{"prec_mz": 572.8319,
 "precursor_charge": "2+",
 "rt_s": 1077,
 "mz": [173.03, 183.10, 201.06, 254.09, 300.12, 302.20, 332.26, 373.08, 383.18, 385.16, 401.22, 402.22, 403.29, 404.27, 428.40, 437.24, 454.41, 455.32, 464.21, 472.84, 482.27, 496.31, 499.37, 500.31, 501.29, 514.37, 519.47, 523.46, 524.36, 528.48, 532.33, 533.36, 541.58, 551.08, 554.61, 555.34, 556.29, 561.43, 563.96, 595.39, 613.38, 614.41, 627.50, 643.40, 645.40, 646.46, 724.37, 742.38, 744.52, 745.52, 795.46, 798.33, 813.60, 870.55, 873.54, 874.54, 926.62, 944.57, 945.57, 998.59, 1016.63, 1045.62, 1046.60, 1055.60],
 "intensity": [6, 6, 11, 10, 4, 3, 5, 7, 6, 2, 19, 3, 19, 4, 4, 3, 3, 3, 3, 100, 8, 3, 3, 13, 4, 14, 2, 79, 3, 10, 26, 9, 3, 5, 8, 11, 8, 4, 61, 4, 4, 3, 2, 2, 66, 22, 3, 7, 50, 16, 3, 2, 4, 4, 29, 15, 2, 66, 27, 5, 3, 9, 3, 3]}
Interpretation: VTAEVIEAGKK
Reliability: 99%
Chemical formula: C50H89N13O17; Monoisotopic mass: 1143.6499 Da; Precursor mass error: -0.6 ppm; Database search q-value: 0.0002
Marked peaks: y9++ at 472.84; y10++ at 523.46; y9 at 944.57; y6 at 645.40; parent-H2O++ at 563.96; y7 at 744.52; y8 at 873.54; y9 13C at 945.57; y5 at 532.33; y6 13C at 646.46; y4 at 403.29; b4 at 401.22; y7 13C at 745.52; y8 13C at 874.54; y5-H2O or y10-H2O++ at 514.37; b5 at 500.31; b2 at 201.06; b3-H2O at 254.09; y10 at 1045.62; y5 13C at 533.36; b5-H2O at 482.27; b7 at 742.38; b4-H2O at 383.18; b2-H2O at 183.10; b10 at 998.59; y3 at 332.26; b8 at 813.60; b6 at 613.38; y4 13C at 404.27; b6-H2O at 595.39; b9 at 870.55; b5 13C at 501.29; y8++ at 437.24; b7-H2O at 724.37; y10 13C at 1046.60; b8-H2O at 795.46; b4 13C at 402.22; y6-H2O at 627.50; y9-H2O at 926.62

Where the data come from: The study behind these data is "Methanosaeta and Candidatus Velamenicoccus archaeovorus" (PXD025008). The sample: run type: fraction series; organism: Methanosaeta and Candidatus Velamenicoccus archaeovorus (enrichment culture); material: cells; medium: methanogenic medium with limonene as carbon source; extract: 10 000 S pellet (10kS cells); fraction: gel slice 02. The proteins underwent trypsin digestion. Acquisition: CID on LTQ Orbitrap Velos. Fragment m/z values are accurate only to about 0.5.